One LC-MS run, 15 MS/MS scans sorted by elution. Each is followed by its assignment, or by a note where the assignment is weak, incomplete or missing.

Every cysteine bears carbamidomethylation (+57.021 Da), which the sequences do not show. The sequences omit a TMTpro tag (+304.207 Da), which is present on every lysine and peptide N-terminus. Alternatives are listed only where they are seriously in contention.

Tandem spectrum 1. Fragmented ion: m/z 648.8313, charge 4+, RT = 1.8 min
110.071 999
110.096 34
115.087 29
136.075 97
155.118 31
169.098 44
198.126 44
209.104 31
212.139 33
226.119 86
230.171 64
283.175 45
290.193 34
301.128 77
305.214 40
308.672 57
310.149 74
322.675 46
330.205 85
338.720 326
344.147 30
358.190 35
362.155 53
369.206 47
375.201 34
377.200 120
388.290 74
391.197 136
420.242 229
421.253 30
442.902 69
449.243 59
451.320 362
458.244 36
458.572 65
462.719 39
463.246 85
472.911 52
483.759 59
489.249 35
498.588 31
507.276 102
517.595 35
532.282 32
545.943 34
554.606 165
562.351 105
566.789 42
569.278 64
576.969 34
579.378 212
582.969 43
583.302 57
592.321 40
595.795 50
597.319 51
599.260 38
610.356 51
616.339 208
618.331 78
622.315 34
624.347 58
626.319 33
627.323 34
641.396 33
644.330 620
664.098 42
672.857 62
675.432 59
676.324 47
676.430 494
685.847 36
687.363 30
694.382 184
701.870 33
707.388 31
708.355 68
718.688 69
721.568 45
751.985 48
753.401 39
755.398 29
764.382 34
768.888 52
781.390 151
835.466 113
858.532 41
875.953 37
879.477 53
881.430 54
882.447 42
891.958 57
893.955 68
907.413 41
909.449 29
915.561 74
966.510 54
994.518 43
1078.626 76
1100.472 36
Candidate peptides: no reliable match

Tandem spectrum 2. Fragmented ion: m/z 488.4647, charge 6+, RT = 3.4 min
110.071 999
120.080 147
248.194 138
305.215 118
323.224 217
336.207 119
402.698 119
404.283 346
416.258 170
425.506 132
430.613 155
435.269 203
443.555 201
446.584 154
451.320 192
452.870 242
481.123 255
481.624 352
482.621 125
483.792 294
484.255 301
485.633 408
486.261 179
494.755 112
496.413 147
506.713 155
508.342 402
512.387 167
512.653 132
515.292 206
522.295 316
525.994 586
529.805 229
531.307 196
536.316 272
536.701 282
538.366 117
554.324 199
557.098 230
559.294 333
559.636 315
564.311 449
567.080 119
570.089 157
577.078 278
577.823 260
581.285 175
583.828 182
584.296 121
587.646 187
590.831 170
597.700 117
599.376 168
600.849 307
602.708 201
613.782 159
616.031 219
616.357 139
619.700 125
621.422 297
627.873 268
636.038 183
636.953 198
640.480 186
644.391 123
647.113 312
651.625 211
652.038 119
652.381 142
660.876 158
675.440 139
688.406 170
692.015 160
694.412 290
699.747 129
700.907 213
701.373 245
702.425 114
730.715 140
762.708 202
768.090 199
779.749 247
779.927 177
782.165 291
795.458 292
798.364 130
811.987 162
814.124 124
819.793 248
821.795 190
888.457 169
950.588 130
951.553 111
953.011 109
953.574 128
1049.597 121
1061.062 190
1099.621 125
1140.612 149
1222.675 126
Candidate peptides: no reliable match

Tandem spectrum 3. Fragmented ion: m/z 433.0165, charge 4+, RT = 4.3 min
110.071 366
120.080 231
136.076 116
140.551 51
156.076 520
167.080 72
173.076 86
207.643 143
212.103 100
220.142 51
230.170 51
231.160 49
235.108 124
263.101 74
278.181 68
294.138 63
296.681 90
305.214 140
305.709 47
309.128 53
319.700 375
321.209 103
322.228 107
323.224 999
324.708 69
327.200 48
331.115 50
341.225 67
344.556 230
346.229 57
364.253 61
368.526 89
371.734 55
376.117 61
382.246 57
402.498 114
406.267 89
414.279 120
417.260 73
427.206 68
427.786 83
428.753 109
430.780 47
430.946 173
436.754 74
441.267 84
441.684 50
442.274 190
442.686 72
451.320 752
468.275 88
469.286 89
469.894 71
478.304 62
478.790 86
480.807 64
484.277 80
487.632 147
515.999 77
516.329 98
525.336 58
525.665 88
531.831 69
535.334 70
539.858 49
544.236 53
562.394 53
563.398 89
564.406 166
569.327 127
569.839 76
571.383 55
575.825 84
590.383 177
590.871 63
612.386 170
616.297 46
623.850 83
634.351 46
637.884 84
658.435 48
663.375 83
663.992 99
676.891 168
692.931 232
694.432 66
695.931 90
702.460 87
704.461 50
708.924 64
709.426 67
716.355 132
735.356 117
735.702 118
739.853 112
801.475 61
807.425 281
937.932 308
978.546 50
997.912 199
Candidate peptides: no peptide assigned

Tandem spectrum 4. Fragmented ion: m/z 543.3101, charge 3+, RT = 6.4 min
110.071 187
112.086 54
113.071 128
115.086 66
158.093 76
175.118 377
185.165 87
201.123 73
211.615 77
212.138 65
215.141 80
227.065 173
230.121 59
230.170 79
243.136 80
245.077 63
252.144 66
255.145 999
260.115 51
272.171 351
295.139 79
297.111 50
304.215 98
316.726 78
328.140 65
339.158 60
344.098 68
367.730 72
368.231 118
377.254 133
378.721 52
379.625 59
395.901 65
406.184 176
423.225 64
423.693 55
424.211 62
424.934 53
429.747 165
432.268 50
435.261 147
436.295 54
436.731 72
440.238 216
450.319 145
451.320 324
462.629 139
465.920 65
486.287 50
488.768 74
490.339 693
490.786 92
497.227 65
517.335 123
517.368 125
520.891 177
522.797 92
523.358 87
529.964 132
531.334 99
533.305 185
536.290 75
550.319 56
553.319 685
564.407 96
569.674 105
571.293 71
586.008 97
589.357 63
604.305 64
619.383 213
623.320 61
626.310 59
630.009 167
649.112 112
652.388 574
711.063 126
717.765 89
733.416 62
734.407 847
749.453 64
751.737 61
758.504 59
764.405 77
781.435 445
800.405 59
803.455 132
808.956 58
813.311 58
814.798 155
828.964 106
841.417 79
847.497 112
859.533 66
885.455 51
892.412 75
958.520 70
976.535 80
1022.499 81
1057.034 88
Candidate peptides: no reliable match

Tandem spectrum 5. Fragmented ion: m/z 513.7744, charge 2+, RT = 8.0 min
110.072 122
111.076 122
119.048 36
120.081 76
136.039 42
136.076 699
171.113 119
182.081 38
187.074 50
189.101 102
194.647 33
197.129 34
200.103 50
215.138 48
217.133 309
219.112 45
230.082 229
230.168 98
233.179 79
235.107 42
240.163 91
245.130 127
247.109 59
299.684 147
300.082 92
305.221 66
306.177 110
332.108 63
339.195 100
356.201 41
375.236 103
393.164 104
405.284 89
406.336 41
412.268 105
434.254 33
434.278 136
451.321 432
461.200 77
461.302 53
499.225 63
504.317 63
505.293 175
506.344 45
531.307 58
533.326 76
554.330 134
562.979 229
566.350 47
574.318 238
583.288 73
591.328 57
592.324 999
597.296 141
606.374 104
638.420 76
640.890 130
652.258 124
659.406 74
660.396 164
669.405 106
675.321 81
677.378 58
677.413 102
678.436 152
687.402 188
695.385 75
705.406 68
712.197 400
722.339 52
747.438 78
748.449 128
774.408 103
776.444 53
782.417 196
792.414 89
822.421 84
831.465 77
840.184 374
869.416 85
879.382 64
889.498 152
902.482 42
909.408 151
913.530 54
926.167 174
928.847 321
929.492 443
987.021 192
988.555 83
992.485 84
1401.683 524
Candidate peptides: no peptide assigned

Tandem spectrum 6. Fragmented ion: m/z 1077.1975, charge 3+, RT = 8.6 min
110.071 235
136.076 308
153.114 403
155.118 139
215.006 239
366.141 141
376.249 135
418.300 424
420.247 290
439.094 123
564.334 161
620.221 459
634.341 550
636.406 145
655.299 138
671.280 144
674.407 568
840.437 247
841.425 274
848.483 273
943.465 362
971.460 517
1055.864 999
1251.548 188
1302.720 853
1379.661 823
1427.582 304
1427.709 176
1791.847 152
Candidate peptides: no confident match

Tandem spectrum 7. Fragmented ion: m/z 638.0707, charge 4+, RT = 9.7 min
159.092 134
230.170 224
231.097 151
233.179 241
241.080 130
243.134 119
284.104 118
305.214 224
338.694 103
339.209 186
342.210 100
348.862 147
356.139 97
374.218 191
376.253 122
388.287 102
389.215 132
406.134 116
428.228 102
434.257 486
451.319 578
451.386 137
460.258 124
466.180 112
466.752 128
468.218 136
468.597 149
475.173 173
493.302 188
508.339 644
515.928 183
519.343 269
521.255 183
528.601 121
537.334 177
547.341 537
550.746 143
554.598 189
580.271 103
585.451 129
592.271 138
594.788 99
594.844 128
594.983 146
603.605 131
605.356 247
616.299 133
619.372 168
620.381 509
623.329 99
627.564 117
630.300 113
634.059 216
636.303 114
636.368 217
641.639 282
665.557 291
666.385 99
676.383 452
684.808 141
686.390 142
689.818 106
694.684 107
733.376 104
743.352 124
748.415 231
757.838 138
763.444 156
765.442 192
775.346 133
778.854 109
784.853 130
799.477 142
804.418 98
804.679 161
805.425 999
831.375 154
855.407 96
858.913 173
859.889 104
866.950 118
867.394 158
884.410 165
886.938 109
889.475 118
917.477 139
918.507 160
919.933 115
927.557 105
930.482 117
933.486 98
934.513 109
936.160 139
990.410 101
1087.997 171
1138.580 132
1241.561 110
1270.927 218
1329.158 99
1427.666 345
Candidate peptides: no peptide assigned

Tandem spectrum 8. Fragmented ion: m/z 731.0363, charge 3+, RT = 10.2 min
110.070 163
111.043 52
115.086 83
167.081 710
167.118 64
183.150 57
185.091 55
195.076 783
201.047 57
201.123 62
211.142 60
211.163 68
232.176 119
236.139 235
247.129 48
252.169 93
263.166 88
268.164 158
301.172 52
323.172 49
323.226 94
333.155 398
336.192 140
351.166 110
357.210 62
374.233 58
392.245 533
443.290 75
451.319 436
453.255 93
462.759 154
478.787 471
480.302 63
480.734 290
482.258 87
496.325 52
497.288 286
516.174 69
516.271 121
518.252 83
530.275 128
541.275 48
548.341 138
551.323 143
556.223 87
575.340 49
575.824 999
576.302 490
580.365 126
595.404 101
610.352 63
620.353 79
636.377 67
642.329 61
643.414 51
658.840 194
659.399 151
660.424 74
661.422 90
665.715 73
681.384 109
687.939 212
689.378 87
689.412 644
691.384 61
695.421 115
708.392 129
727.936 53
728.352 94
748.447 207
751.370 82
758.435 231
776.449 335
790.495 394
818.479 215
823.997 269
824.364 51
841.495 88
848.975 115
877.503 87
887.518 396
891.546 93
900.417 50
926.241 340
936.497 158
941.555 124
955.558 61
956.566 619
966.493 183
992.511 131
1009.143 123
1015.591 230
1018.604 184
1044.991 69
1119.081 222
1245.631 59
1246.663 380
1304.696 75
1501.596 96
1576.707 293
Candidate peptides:
  SPSLSPS[+79.9663]PPS[+79.9663]PLEK (confidence 85%)
Elemental formula: C79[13C]14H155N17[15N]4O34P2
Theoretical neutral mass: 2190.0872 Da
Matched intensity: 28%
Residues the ladder does not order: P2-L4, P6-S7, P8-S10, P11-L12
Interpreted peaks: b1 = 392.25 | y1 = 451.32 | y6-H3PO4 2+ = 478.79 | internal-PSLSP = 482.26 | a3 = 548.34 | y7 2+ = 576.30 | y2 = 580.37 | a4 = 661.42 | b4 = 689.41 | a5 = 748.45 | b5-H2O = 758.44 | b5 = 776.45 | y4 = 790.50 | y13 2+ = 900.42 | y6-H3PO4 = 956.57

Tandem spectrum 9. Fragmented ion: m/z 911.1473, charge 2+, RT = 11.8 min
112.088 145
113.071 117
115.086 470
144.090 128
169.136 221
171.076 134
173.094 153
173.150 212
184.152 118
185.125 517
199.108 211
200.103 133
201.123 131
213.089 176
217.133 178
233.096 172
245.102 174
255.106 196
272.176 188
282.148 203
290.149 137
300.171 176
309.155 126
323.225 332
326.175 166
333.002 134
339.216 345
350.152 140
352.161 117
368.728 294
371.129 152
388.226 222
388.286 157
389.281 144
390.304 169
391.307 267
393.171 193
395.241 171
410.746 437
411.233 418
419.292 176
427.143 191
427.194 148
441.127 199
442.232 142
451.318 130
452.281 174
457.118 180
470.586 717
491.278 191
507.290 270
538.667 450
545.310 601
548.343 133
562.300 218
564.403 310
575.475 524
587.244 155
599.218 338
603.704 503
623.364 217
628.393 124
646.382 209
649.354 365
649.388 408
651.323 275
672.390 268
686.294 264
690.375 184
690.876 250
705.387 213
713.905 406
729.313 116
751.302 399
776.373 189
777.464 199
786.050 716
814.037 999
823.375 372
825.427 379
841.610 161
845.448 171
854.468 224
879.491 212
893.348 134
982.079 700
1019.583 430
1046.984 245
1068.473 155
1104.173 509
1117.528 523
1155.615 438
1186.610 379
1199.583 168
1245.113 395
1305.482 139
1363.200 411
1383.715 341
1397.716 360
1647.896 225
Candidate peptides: unidentified

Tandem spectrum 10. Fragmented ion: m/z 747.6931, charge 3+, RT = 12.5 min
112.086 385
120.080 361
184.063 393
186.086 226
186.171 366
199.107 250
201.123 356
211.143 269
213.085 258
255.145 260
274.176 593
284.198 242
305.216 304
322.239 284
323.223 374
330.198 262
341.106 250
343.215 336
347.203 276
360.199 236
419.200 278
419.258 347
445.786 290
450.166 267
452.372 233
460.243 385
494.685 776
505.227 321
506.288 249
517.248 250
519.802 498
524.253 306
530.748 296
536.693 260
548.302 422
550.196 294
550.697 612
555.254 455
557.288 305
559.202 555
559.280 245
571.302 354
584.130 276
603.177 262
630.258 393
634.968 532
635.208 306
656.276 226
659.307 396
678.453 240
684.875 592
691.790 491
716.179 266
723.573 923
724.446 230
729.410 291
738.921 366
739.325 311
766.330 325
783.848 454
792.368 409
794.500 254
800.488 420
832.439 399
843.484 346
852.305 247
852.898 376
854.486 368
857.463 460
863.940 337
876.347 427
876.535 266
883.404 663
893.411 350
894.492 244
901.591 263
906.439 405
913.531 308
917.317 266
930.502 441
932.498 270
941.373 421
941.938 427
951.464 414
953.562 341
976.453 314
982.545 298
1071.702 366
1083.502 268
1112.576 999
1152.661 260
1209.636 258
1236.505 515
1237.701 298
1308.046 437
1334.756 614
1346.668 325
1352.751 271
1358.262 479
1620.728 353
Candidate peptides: not identified

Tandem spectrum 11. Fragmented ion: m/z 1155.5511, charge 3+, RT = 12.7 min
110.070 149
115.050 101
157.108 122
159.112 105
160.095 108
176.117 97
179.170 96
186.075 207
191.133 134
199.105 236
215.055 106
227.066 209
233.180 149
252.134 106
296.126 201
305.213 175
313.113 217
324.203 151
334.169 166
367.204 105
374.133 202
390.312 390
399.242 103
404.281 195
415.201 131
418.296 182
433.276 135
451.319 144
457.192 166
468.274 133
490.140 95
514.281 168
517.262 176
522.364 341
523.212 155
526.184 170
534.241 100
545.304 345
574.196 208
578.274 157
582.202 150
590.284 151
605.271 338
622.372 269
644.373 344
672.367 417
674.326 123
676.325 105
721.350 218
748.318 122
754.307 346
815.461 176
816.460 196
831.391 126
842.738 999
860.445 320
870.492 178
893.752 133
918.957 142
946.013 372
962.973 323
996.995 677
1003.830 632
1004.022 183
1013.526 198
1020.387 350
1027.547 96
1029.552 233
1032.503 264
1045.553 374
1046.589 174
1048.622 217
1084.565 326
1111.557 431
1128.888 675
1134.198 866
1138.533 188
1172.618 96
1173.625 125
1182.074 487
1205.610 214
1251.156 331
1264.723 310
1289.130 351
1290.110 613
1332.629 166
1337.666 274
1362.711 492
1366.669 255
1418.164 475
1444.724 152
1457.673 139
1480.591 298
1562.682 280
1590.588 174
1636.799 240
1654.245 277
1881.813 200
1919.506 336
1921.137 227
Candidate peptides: unknown

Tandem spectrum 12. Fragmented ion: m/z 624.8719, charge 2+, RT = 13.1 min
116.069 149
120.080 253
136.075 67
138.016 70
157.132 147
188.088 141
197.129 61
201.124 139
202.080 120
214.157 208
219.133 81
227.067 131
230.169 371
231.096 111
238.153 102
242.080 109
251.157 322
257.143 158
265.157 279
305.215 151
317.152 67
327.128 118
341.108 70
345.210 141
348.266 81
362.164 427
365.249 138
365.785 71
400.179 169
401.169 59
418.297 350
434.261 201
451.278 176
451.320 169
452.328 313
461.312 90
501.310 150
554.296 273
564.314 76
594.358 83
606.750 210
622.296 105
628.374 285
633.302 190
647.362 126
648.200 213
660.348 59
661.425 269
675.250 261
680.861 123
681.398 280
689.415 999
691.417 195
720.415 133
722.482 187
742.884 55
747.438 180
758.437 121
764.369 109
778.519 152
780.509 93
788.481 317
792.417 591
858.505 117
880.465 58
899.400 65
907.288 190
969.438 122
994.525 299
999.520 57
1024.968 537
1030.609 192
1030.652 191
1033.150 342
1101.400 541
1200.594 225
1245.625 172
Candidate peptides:
  EIAAVIETV (confidence 40%)
Interpreted peaks: y2-H2O = 201.12 | y2 = 219.13 | whole tag = 305.22 | b1 = 434.26 | b4 = 689.42 | b5 = 788.48 | b7 = 1030.61

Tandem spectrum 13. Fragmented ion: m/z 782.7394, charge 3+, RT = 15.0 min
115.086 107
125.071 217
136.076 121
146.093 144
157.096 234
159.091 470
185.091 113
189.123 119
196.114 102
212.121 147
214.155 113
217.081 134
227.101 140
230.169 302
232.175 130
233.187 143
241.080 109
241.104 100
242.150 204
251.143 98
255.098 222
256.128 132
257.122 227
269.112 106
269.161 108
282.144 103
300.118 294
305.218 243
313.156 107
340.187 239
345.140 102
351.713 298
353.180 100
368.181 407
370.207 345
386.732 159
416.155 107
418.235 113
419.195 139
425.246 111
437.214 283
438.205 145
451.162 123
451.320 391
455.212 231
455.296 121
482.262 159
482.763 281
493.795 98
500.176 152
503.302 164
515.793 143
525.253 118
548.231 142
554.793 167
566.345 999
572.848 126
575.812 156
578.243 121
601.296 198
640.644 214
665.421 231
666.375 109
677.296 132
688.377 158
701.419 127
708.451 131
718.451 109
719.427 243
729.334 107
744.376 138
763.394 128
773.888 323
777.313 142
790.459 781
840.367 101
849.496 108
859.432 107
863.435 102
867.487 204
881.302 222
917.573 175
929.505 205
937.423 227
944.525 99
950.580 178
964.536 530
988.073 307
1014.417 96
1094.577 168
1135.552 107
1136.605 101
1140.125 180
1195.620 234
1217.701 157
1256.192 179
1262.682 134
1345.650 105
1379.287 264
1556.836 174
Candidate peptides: unidentified

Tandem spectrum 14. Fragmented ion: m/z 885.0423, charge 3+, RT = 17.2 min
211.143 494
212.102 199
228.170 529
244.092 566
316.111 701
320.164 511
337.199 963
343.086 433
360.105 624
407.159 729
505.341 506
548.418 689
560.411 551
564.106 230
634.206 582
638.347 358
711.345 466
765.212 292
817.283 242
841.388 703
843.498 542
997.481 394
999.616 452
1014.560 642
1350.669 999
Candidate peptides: not identified

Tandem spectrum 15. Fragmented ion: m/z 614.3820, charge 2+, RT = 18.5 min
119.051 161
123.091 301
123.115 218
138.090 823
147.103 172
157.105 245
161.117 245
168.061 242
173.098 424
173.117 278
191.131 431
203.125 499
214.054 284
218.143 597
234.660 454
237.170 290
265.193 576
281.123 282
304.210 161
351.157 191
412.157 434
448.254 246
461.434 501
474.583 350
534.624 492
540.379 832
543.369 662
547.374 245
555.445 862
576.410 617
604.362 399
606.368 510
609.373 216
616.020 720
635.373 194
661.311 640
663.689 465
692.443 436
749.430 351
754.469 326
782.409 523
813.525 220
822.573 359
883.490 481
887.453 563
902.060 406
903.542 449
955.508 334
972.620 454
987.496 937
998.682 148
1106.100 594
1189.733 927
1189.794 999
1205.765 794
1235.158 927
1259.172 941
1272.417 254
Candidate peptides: unassigned

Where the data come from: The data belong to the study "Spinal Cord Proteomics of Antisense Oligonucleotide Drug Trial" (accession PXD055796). This sample is of Homo sapiens origin. Experimental condition: run type: fraction series; material: spinal cord tissue; extract: high-pH reversed-phase peptide fraction; fraction: 60. Digestion protease: trypsin. Recorded with HCD fragmentation (instrument: Orbitrap Astral).